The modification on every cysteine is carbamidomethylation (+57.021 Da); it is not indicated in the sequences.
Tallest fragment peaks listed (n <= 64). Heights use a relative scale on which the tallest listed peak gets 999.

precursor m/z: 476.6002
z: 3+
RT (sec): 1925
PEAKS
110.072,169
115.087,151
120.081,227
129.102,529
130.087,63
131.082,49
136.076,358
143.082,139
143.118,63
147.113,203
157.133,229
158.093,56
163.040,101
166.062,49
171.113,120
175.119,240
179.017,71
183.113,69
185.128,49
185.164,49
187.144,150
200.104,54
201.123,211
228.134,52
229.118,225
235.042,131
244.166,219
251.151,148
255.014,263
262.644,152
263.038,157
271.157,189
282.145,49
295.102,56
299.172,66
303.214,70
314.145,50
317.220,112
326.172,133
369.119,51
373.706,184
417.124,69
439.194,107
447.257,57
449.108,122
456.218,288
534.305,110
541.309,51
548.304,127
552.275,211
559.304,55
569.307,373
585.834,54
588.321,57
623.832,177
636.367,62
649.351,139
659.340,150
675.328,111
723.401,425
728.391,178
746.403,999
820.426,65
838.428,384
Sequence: AAAQNIIPTTTGAAK (very strong)
Molecular formula: C61H106N18O21 | Calculated mass: 1426.7780 Da | Backbone bonds with an ion: 8 of 14 | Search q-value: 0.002 | Neutral mass: 1426.779 Da
Peaks accounted for: 147.113 [y1], 447.257 [y5], 548.304 [y6], 649.351 [y7], 746.403 [y8], 373.706 [y8 2+], 143.082 [b2], 456.218 [b5], 569.307 [b6], 129.102 [y1-H2O], 130.087 [y1-NH3], 201.123 [y2-NH3], 728.391 [y8-H2O], 439.194 [b5-NH3], 552.275 [b6-NH3], 115.087 [a2], 541.309 [a6], 200.104 [internal GAA], 314.145 [internal AQN]

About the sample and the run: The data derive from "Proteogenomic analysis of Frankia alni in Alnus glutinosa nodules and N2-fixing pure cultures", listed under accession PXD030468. Sample organism: Frankia alni. Experimental condition: strain: ACN14a. Digest: trypsin. Spectra from Q Exactive HF.